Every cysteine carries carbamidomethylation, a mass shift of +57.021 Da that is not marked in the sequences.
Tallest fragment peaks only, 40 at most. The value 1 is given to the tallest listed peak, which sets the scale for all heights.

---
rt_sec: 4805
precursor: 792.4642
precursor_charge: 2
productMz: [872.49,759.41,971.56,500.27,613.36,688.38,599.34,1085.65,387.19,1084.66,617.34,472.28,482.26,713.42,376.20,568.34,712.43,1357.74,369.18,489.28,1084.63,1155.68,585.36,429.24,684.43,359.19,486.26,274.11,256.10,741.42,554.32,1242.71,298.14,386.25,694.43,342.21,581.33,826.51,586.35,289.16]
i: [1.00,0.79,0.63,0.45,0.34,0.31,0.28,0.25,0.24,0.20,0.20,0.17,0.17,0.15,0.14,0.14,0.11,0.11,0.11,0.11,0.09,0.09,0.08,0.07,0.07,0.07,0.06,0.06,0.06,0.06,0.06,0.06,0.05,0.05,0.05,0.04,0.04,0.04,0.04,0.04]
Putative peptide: ILDSALVIAAQLSNR (99%)
Mods: none
Calculated monoisotopic mass: 1582.9043 Da
Precursor mass error: +6.1 ppm
Bond coverage: 12 of 14
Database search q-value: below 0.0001
Residues whose order the peaks leave open: N14-R15
Fragment ions:
274.11	internal DSA
289.16	y2
342.21	b3
376.20	y3
387.19	internal LDSA
429.24	b4
472.28	a5
482.26	b5-H2O
489.28	y4
500.27	b5
585.36	a6
599.34	y5-H2O
613.36	b6
617.34	y5
684.43	a7
688.38	y6
694.43	b7-H2O
712.43	b7
759.41	y7
872.49	y8
971.56	y9
1084.66	y10
1155.68	y11
1242.71	y12
1357.74	y13

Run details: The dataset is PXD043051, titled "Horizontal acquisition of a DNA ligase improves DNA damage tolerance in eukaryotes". The sample was taken from Adineta vaga. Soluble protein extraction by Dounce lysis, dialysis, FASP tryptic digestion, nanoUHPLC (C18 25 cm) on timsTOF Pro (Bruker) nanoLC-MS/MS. The digesting enzyme was trypsin. The mass spectrometer was timsTOF Pro.